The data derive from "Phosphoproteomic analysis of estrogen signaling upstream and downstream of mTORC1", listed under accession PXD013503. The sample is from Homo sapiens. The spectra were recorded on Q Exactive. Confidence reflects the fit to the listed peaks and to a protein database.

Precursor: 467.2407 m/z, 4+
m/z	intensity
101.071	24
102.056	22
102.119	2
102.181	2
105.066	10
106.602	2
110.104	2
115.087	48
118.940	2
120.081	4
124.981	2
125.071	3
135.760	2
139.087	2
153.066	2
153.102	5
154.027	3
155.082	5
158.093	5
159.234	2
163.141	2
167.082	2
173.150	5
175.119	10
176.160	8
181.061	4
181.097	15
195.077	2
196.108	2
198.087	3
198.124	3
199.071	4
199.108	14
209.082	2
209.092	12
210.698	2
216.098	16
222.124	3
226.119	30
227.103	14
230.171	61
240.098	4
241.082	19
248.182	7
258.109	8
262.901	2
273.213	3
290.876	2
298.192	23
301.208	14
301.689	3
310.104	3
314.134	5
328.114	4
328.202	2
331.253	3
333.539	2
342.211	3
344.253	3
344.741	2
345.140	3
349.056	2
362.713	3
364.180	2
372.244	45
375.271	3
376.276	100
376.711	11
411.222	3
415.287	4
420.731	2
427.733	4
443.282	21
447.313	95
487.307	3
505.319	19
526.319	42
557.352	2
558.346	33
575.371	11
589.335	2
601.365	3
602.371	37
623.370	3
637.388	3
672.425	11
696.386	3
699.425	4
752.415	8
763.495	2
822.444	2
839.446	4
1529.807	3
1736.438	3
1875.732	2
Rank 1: (tmt)-AAAT(ph)PESQEPQAK(tmt) 0.98
PTMs: a TMT 6/10/11-plex tag on the N-terminus, phosphorylation on T4 and a TMT 6/10/11-plex tag on K13
Formula: C71[13C]8H131N18[15N]2O29P
Calculated mass: 1864.9338 Da
Share of listed intensity explained: 64%
Observed mass: 1864.934 Da
Order taken from the database: T4-E9
Peak annotations: imm(Q) = 101.071; imm(E) = 102.056; SQ-H2O internal = 198.087; PQ-CO internal = 198.124; PE-CO internal = 199.108; PE-H2O internal = 209.092; SQ internal = 216.098; PQ internal = 226.119; PE internal = 227.103; whole tag = 230.171; QE-H2O internal = 240.098; QE internal = 258.109; a(1) = 273.213; b(1) = 301.208; PES internal = 314.134; y(4)-NH3^2+ = 328.202; a(2) = 344.253; ESQ internal = 345.140; b(2) = 372.244; y(1) = 376.276; a(3) = 415.287; b(3) = 443.282; y(2) = 447.313; b(4)-H3PO4 = 526.319; y(3)-NH3 = 558.346; y(3) = 575.371; b(5)-H3PO4 = 623.370; y(4) = 672.425; b(6)-H3PO4 = 752.415; b(7)-H3PO4 = 839.446